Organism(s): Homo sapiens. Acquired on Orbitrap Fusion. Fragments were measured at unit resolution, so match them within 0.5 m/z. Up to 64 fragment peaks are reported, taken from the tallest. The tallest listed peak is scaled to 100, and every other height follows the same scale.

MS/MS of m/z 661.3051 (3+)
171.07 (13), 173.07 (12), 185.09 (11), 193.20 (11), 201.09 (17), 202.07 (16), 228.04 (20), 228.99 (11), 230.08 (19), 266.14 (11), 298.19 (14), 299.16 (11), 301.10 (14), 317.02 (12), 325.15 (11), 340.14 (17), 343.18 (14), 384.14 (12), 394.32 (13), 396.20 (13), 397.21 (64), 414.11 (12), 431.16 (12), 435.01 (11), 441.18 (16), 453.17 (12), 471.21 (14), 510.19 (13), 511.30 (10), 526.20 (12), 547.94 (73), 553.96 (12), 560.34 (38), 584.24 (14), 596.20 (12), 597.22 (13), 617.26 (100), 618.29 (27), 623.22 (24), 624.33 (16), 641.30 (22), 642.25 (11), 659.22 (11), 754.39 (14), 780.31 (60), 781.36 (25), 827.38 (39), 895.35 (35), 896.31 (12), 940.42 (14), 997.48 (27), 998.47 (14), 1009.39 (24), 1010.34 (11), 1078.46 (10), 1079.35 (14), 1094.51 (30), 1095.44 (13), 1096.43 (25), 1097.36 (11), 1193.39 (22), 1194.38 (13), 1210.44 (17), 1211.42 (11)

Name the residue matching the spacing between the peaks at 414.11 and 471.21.
Gap 57.10: glycine (G), residue mass 57.02.

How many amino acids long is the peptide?
20 amino acid residues.

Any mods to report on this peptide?
Yes, the peptide is modified: a heavy SILAC label on K20.

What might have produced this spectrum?
IGGDAGTSLNSNDYGYGGQK(+8)
Probability: 99%

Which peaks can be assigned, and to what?
y(3) at 340.14, y(4) at 397.21, y(5) at 560.34, y(6) at 617.26, y(7) at 780.31, y(8) at 895.35, y(9) at 1009.39, y(10) at 1096.43, y(11) at 1210.44, b(2) at 171.07, b(3) at 228.04, b(4) at 343.18, b(5) at 414.11, b(6) at 471.21, b(8) at 659.22, y(2)-NH3 at 266.14, y(10)-H2O at 1078.46, b(6)-H2O at 453.17, y(6) isotope at 618.29, y(7) isotope at 781.36, y(8) isotope at 896.31, y(9) isotope at 1010.34, y(10) isotope at 1097.36, y(11) isotope at 1211.42

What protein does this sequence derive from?
Far upstream element-binding protein 1 (FUBP1, Q96AE4), residues 45 to 64.

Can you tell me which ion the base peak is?
Peak m/z 617.26 -> y(6): the last 6 residues (GYGGQK), charge 1+.